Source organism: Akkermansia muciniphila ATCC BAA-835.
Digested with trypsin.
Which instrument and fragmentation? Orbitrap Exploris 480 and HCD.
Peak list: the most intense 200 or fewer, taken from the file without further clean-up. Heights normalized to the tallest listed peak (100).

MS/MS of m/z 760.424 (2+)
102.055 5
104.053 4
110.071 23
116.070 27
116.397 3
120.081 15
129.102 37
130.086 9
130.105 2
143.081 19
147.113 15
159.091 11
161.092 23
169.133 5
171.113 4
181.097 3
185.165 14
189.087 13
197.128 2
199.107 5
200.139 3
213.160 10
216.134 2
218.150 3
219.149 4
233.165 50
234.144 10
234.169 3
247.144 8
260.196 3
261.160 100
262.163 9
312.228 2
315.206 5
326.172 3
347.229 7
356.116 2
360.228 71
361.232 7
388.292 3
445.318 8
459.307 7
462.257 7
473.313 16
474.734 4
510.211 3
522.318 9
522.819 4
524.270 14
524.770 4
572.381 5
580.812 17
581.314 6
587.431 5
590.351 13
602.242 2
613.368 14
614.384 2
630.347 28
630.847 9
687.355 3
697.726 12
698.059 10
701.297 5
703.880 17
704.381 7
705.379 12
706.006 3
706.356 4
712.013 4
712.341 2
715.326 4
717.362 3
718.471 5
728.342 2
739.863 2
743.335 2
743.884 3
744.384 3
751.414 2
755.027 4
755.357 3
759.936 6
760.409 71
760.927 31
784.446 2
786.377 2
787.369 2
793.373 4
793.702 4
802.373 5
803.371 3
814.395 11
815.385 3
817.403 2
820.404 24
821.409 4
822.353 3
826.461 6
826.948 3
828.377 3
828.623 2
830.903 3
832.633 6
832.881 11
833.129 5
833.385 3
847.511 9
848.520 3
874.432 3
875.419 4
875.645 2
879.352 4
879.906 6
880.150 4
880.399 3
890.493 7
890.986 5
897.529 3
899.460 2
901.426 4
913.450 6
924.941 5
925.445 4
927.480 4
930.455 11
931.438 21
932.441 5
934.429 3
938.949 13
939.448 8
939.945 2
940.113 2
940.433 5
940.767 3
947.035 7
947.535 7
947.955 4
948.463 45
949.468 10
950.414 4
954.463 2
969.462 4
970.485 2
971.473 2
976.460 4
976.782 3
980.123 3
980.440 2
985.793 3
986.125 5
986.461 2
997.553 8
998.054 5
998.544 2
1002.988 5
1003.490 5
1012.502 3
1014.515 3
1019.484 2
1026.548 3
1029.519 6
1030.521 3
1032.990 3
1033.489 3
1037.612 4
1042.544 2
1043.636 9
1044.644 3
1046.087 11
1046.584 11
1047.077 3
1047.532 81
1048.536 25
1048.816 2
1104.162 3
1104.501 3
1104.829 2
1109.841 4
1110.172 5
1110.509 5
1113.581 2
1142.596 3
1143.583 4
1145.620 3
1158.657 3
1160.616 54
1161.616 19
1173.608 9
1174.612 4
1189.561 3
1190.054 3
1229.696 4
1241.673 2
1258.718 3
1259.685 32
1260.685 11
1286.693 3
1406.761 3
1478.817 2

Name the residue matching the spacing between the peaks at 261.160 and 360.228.
The spacing of 99.068 matches valine (V), whose residue mass is 99.068.

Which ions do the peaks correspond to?
120.081 immonium F, 129.102 y1-H2O, 130.086 y1-NH3, 130.105 y1-H2O M+1, 147.113 y1, 185.165 int(VI-CO), 213.160 int(VI), 216.134 y2-H2O, 219.149 int(FV-CO), 233.165 a2, 234.144 y2, 234.169 a2 M+1, 247.144 int(FV), 261.160 b2, 262.163 b2 M+1, 312.228 int(VIV), 347.229 y3, 360.228 b3, 361.232 b3 M+1, 445.318 a4, 462.257 y4, 473.313 b4, 474.734 y8^2, 524.270 y9^2, 524.770 y9^2 M+1, 572.381 b5, 580.812 y10^2, 581.314 y10^2 M+1, 590.351 y5, 630.347 y11^2, 630.847 y11^2 M+1, 703.880 y12^2, 704.381 y12^2 M+1, 705.379 y6, 751.414 precursor-H2O^2, 820.404 y7, 821.409 y7 M+1, 930.455 y8-H2O, 931.438 y8-NH3, 932.441 y8-NH3 M+1, 948.463 y8, 949.468 y8 M+1, 1029.519 y9-H2O, 1030.521 y9-H2O M+1, 1047.532 y9, 1048.536 y9 M+1, 1142.596 y10-H2O, 1143.583 y10-NH3, 1145.620 a10, 1160.616 y10, 1161.616 y10 M+1, 1173.608 b10, 1174.612 b10 M+1, 1241.673 y11-H2O, 1259.685 y11, 1260.685 y11 M+1, 1286.693 b11, 1406.761 y12

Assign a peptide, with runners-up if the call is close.
#1 IFVIVQDDKDLSK [firm]